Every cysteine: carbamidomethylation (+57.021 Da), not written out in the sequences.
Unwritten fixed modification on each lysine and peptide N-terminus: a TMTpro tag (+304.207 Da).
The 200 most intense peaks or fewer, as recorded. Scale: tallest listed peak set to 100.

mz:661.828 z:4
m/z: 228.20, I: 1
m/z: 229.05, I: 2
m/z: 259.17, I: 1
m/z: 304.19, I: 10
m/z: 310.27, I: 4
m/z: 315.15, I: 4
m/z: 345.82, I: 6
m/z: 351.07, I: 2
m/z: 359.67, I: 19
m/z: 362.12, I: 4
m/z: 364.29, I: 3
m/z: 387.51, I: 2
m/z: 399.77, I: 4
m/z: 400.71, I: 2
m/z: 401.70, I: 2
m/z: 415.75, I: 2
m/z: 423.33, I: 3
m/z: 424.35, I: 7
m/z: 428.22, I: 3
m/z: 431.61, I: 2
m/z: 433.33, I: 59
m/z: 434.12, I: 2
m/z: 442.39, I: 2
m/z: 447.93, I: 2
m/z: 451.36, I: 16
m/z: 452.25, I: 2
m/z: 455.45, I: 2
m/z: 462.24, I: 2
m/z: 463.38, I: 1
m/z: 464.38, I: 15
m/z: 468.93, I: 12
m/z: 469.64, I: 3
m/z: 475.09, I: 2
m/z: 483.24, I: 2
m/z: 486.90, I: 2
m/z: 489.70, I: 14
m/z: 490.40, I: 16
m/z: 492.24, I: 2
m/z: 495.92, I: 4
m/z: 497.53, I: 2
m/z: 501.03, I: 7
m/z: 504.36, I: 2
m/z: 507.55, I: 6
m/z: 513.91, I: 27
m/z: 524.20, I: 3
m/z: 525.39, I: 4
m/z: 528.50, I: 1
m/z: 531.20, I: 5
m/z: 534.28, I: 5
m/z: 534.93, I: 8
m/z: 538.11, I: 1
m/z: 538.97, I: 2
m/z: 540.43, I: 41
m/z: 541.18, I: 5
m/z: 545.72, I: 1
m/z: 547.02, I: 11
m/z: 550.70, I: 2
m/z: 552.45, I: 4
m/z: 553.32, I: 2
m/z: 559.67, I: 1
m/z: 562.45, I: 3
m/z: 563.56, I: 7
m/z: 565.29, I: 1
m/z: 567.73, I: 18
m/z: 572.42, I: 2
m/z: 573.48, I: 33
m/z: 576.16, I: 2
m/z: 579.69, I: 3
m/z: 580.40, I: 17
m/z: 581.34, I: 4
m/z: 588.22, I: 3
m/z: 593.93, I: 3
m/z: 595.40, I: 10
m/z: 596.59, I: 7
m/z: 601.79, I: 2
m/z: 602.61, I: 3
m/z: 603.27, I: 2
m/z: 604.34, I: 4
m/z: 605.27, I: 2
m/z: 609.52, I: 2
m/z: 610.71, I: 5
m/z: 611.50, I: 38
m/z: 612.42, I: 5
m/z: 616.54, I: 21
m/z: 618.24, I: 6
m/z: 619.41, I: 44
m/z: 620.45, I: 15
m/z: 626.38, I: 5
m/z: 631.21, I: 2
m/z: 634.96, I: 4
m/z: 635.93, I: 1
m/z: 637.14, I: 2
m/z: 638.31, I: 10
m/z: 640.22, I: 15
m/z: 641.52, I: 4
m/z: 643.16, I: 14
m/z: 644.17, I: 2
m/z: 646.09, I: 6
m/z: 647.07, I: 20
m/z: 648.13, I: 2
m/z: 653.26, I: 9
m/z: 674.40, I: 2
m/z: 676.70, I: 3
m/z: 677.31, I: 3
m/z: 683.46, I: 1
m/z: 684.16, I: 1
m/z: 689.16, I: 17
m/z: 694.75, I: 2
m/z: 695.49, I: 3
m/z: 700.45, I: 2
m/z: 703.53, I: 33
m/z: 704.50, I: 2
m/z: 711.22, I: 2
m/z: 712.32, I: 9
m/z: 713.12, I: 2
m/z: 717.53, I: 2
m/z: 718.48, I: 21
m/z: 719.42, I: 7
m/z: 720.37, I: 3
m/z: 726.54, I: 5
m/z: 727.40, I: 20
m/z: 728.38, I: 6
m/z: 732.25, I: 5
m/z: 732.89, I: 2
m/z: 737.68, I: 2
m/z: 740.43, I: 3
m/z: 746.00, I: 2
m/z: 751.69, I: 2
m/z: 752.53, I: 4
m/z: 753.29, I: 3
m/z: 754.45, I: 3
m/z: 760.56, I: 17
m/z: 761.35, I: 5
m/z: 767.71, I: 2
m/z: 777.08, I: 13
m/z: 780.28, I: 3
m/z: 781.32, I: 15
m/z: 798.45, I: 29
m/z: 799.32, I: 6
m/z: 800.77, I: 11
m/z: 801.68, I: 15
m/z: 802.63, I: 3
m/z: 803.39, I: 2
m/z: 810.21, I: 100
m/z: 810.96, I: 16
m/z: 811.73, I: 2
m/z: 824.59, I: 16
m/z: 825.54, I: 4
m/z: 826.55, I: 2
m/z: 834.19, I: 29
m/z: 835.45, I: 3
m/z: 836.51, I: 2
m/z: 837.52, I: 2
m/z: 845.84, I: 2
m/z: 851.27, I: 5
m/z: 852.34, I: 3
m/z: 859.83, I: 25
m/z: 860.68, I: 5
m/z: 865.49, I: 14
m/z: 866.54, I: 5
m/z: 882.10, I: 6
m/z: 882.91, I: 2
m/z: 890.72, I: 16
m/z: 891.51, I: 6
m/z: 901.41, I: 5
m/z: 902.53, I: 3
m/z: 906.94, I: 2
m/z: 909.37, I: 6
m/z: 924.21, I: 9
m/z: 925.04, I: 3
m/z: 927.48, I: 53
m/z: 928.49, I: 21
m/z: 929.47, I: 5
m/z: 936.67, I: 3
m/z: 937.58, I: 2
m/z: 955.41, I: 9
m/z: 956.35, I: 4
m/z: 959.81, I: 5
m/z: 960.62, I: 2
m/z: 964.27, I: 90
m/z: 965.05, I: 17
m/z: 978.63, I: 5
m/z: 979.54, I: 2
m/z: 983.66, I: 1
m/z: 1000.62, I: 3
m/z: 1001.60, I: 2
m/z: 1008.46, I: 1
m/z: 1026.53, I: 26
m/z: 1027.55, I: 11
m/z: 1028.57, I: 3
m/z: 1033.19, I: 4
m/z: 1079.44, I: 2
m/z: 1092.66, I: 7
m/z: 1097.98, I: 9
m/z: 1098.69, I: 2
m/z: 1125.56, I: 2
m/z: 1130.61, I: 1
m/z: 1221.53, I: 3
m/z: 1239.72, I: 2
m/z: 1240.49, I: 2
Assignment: GQEVM(+15.99)LNEALNVVEAM(+15.99)EFER
Estimated probability: 99%
PTMs: oxidation on M5 and oxidation on M16
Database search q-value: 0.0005
Species: Streptomyces venezuelae
Observed mass: 2643.283 Da
Peak annotations: 304.19 = y2, 433.33 = y3-H2O or b5^2, 451.36 = y3, 452.25 = y3 M+1, 464.38 = y7^2, 490.40 = b2, 513.91 = y8^2, 547.02 = b7^2, 580.40 = y4, 581.34 = y4 M+1, 611.50 = b8^2 or y10-H2O^2, 619.41 = b3, 647.07 = b9^2, 703.53 = b10^2, 712.32 = y12^2, 718.48 = b4, 719.42 = b4 M+1, 727.40 = y5, 728.38 = y5 M+1, 760.56 = b11^2, 777.08 = y13^2, 798.45 = y6, 799.32 = y6 M+1, 810.21 = b12^2, 834.19 = y14^2, 859.83 = b13^2, 865.49 = b5, 866.54 = b5 M+1, 890.72 = y15^2, 924.21 = b14^2, 927.48 = y7, 928.49 = y7 M+1, 964.27 = y16^2, 978.63 = b6, 979.54 = b6 M+1, 1026.53 = y8, 1027.55 = y8 M+1, 1092.66 = b7, 1239.72 = y10

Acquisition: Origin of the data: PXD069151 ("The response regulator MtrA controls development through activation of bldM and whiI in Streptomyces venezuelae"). The analysed material came from Streptomyces venezuelae. Mycelium from 5-day agar colonies lysed (SDS, French press, boiling), methanol/chloroform precipitated, trypsin digested, TMT16plex (12 channels) labelled, pooled, high-pH reversed-phase fractionated, analysed on Orbitrap Eclipse with RTS. Sample details: strain: NRRL B-65442; material: mycelium from agar colonies; time: 5 days; mixed channels: wild type and mtrA deletion, each on MYM agar and R2YE agar; genome: NZ_CP018074.1. Digestion of the proteins employed trypsin. Spectra were acquired by CID fragmentation; the instrument was Orbitrap Eclipse. Low-resolution MS/MS; allow 0.5 m/z on fragment masses.